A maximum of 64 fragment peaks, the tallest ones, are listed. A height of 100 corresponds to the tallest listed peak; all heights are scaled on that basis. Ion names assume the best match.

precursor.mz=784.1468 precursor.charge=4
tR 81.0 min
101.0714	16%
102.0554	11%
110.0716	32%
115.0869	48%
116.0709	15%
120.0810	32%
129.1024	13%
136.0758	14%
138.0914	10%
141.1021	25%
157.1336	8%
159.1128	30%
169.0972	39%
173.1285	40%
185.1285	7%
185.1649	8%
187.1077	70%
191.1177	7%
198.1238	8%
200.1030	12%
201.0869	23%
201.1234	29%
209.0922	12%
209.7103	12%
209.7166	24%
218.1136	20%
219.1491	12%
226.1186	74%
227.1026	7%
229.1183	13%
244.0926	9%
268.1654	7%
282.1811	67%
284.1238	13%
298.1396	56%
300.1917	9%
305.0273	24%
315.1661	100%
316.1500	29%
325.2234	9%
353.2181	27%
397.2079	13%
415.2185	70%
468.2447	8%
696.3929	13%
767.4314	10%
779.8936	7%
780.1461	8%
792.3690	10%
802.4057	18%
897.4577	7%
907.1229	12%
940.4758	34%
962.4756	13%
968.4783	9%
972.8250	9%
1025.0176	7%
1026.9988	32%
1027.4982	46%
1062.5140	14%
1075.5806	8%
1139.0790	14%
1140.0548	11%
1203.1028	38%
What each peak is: 218.1136 = y2 | 315.1661 = y3 | 907.1229 = y24³⁺ | 187.1077 = b2 | 300.1917 = b3 | 415.2185 = b4 | 696.3929 = b7 | 767.4314 = b8 | 897.4577 = b24³⁺ | 940.4758 = b25³⁺ | 972.8250 = b26³⁺ | 200.1030 = y2-H2O | 201.0869 = y2-NH3 | 298.1396 = y3-NH3 | 169.0972 = b2-H2O | 282.1811 = b3-H2O | 397.2079 = b4-H2O | 159.1128 = a2 | 779.8936 = parent-NH3⁴⁺ | 157.1336 = internal-AL-CO | 173.1285 = internal-SL-CO | 185.1285 = internal-AL | 198.1238 = internal-PQ-CO | 201.1234 = internal-SL | 209.0922 = internal-EP-H2O | 226.1186 = internal-PQ | 227.1026 = internal-EP | 229.1183 = internal-LD | 244.0926 = internal-NE | 284.1238 = internal-DPA | 316.1500 = internal-SLD | 353.2181 = internal-PALA | 101.0714 = immonium Q | 102.0554 = immonium E | 110.0716 = immonium H | 136.0758 = immonium Y | 780.1461 = parent-NH3⁴⁺ iso1
Proposed peptide: VSLDPALAPGEYRELTEEELHLLNEPQA
Posterior probability: 90%
Modified residues: none | Formula: C138H217N35O48 | Calculated monoisotopic mass: 3132.5615 Da | Bonds covered: 8 of 27 | From protein: Uncharacterized RNA pseudouridine synthase YtzG (ytzG, O32068) | Position in protein: 212-239 | Residues the ladder does not order: V1-S2, P5-L7, P9-N24, Q27-A28

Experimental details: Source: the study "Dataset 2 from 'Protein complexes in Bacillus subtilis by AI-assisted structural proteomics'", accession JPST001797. Material from Bacillus subtilis subsp. subtilis str. 168 was analysed. Whole-cell crosslinking mass spectrometry maps protein-protein interactions in Bacillus subtilis. Cells were crosslinked in suspension with the cleavable crosslinker DSSO, lysed, and this dataset covers the cell debris (insoluble) proteome, digested, enriched and fractionated by strong cation exchange and peptide size exclusion chromatography. Interactions were used to validate AlphaFold-Multimer structural models. Recorded for this sample: strain: 168; material: cell debris (insoluble fraction); treatment: in-cell crosslinking with DSSO; fraction: SCX 3, SEC 6. Proteins were subjected to digestion with trypsin. Mass spectrometer: Q Exactive HF.